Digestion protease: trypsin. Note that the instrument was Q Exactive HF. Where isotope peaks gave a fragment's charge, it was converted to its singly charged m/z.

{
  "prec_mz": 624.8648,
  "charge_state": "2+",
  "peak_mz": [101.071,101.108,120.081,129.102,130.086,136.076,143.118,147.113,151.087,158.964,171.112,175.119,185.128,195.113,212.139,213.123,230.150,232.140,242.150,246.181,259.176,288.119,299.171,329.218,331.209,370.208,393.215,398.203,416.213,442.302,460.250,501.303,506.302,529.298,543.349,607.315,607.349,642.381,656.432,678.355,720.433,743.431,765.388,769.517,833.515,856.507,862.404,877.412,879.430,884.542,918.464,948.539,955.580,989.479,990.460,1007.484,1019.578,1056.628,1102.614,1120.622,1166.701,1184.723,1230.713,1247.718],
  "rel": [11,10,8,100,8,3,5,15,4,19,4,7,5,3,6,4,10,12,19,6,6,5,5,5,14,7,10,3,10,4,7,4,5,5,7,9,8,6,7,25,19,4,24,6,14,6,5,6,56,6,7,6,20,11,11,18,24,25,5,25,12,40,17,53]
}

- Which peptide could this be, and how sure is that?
  KTADILTLM(ox)VK (very strong, 99%)

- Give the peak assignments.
  101.108 is a1; 129.102 is y1-H2O; 130.086 is y1-NH3; 147.113 is y1; 212.139 is b2-H2O; 213.123 is b2-NH3; 230.150 is b2; 246.181 is y2; 288.119 is internal-TAD; 329.218 is y3-CH4SO; 393.215 is y3; 398.203 is b4-H2O; 416.213 is b4; 442.302 is y4-CH4SO; 501.303 is a5; 506.302 is y4; 529.298 is b5; 543.349 is y5-CH4SO; 607.349 is y5; 642.381 is b6; 656.432 is y6-CH4SO; 720.433 is y6; 743.431 is b7; 769.517 is y7-CH4SO; 833.515 is y7; 856.507 is b8; 884.542 is y8-CH4SO; 948.539 is y8; 955.580 is y9-CH4SO; 1019.578 is y9; 1056.628 is y10-CH4SO; 1102.614 is b10; 1120.622 is y10

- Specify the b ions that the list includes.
  b2, b4, b5, b6, b7, b8 and b10.